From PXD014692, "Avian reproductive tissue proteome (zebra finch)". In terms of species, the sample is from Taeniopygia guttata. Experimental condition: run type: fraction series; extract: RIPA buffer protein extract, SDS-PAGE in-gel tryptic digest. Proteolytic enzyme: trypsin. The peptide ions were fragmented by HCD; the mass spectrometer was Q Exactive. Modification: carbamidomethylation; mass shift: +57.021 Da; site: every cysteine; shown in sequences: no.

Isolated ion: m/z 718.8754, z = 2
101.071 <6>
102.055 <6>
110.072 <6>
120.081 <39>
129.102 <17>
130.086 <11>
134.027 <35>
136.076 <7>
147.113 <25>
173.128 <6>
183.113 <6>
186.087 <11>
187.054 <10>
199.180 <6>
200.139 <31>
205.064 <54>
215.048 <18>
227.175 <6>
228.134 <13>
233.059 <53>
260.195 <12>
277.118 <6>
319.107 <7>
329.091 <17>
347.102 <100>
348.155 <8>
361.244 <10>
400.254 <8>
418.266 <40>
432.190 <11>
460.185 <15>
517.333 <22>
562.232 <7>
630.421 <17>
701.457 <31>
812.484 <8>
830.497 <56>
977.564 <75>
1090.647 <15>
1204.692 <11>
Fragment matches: none
Peptide matches: no confident match